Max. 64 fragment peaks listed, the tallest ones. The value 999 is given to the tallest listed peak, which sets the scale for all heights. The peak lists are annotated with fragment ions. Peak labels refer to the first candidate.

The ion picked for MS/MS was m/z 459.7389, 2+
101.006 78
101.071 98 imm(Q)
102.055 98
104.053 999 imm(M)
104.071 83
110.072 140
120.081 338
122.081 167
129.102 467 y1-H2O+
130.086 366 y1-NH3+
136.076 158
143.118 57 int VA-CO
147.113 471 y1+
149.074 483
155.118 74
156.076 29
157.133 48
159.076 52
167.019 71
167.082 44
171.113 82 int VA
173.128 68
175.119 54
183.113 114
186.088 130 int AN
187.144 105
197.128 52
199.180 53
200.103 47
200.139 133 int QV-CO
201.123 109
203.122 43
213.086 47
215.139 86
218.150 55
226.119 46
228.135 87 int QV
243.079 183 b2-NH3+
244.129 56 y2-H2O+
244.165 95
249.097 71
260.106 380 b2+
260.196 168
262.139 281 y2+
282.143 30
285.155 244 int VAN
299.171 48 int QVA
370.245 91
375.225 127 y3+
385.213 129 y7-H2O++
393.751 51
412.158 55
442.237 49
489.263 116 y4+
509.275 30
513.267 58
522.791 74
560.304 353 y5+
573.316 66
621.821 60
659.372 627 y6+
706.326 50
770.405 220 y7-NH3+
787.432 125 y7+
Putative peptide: MQVANIDK
Est. probability: 0.99
PTMs: none; Molecular formula: C38H67N11O13S; Share of listed intensity explained: 61%; Species: Homo sapiens

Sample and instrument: Sampled organism(s): Homo sapiens. Recorded for this sample: method: Q Exactive, LC-MS/MS. The enzyme used for digestion was trypsin. Precursor fragmentation: HCD.